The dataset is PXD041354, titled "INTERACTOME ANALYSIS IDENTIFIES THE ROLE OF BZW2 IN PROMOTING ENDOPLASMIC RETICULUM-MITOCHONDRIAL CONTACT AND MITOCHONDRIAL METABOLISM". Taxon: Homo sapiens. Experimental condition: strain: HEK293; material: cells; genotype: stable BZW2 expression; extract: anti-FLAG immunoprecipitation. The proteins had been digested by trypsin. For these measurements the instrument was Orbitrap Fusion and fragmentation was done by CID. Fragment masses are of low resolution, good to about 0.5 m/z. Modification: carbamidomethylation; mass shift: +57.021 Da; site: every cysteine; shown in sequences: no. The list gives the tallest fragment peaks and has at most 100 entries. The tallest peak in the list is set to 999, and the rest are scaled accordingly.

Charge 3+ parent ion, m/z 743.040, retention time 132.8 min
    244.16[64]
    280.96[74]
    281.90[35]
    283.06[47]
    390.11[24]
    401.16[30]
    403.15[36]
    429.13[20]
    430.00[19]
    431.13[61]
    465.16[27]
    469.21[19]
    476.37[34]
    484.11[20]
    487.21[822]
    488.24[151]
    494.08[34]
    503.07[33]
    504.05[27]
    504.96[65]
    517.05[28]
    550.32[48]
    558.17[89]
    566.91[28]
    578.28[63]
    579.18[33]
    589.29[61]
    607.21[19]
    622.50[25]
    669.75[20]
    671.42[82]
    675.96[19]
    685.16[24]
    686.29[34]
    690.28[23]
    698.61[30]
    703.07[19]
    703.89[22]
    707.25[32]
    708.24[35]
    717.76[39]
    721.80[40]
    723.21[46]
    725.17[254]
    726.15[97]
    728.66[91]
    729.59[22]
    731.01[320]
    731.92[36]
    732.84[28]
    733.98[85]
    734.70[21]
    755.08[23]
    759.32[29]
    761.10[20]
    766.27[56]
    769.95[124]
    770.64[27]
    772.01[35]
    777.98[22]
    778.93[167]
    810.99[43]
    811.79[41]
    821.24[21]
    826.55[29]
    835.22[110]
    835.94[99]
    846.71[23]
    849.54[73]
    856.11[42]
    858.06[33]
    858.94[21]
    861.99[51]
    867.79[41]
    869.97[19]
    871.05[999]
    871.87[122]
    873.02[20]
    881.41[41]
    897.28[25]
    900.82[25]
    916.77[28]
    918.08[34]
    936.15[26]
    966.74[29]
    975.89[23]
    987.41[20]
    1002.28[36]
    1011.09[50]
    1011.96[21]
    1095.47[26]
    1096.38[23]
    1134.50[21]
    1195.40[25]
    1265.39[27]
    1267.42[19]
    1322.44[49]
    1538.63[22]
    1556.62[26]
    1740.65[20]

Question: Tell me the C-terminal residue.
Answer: Arginine, i.e. R.

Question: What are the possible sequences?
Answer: (+43.01)-YADTLFDILVAGSM(+15.99)LAPGGTR
Probability correct: 90%

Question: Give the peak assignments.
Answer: 871.05 is b16^2+; 487.21 is y5; 778.93 is b14^2+; 488.24 is y5 M+1; 769.95 is b14-H2O^2+; 835.22 is b15^2+; 728.66 is y15-H2O^2+ or y15-NH3^2+; 558.17 is y6; 671.42 is y7; 1011.09 is y20^2+; 810.99 is y16^2+; 918.08 is y18^2+; 494.08 is b4; 566.91 is y12^2+; 1095.47 is b9; 1556.62 is b14; 390.11 is y4; 1096.38 is b9 M+1; 607.21 is b5

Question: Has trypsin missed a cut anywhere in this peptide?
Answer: Zero.

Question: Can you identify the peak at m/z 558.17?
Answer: m/z 558.17 = y6; the last 6 residues (APGGTR), charge 1+.

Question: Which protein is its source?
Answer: eIF5-mimic protein 1 (BZW2, Q9Y6E2), residues 64 to 84.